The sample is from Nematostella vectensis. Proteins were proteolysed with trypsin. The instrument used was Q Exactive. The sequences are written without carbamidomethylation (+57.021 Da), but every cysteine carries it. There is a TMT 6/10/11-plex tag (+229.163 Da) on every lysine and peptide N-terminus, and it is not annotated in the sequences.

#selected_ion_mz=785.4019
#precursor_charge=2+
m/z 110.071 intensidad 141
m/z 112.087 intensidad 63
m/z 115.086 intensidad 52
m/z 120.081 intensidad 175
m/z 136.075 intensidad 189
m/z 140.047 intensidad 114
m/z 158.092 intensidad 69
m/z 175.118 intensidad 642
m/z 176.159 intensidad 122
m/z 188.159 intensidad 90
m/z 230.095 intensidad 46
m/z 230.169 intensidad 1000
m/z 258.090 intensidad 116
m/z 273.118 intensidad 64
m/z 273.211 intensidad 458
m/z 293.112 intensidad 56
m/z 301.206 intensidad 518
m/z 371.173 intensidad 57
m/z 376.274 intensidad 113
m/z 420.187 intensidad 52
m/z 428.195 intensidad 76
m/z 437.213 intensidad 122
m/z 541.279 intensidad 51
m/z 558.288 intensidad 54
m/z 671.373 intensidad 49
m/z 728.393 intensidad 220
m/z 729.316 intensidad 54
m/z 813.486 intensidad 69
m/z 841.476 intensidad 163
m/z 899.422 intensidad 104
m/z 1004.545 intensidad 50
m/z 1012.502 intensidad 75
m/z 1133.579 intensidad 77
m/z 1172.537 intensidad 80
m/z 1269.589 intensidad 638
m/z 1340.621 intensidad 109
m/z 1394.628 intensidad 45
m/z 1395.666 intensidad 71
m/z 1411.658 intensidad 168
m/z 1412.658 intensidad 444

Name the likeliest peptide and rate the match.
APCLGIYEFDR, 0.99

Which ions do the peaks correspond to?
112.087 (imm. R-NH3); 120.081 (imm. F); 136.075 (imm. Y); 158.092 (y1-NH3); 175.118 (y1); 230.095 (int. PC-CO); 230.169 (tag ion); 258.090 (int. PC); 273.118 (y2-NH3); 273.211 (a1); 293.112 (int. YE); 301.206 (b1); 371.173 (int. PCL); 420.187 (y3-NH3); 428.195 (int. PCLG); 437.213 (y3); 541.279 (int. PCLGI); 558.288 (b3); 671.373 (b4); 728.393 (b5); 729.316 (y5); 813.486 (a6); 841.476 (b6); 899.422 (y7); 1004.545 (b7); 1012.502 (y8); 1133.579 (b8); 1172.537 (y9); 1269.589 (y10); 1395.666 (b10)

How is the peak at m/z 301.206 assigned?
The peak at m/z 301.206 is b1: the first residue (A), charge 1+.

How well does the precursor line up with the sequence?
A theoretical m/z of 785.4003 puts the error at +2.1 ppm.

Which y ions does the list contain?
y1, y3, y5, y7, y8, y9 and y10.

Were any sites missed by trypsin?
Missed cleavages: none.